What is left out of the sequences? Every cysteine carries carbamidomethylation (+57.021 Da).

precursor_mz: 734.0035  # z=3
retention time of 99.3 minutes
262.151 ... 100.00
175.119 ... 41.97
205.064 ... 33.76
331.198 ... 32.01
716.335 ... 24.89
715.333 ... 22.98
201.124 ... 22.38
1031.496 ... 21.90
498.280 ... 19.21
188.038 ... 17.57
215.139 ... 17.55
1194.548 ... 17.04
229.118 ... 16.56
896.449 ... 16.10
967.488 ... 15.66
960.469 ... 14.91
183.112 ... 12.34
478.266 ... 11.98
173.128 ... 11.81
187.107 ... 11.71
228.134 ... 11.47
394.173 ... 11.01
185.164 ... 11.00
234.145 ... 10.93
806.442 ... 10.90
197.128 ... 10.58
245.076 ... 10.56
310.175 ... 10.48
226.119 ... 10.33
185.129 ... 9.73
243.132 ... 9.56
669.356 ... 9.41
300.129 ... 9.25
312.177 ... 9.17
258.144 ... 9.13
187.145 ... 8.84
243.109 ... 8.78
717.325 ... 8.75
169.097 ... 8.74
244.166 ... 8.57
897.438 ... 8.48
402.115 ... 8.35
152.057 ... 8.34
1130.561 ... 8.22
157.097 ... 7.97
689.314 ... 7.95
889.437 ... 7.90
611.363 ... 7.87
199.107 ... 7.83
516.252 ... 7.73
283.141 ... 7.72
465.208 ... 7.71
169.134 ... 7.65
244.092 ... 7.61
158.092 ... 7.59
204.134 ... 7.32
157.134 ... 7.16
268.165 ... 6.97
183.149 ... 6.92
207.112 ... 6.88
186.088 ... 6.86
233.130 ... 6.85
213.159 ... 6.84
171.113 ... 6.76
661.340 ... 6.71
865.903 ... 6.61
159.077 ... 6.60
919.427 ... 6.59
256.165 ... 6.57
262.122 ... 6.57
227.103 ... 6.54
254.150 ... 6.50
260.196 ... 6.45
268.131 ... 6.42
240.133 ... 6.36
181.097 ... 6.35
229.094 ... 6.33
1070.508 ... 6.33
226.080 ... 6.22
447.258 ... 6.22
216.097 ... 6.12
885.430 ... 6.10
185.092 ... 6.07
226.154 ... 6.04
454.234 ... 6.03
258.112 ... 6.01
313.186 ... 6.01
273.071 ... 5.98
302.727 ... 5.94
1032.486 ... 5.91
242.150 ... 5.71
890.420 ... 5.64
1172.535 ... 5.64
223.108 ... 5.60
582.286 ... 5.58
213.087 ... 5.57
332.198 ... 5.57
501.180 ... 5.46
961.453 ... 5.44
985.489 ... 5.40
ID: GM[Oxidation]LNNAFNQYASDM[Oxidation]ISVHR, 90%
Modified residues: oxidation on M2 and oxidation on M14; Mass error: +2.2 ppm; Intensity explained: 15%; Cleavages seen: 6 of 18; Protein's organism: Caenorhabditis elegans; Neutral mass: 2198.989 Da
Annotated peaks: 158.09 y1-NH3, 175.12 y1, 205.06 b2, 254.15 b3-CH4SO, 312.18 y2, 498.28 y4, 516.25 y9++, 611.36 y5, 1031.50 y9, 1130.56 y10-CH4SO

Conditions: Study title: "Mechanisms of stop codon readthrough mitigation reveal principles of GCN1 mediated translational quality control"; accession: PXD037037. Organisms in this study: Caenorhabditis elegans and Homo sapiens. The peptides come from proteins digested with trypsin. Instrument = Q Exactive HF; fragmentation = HCD.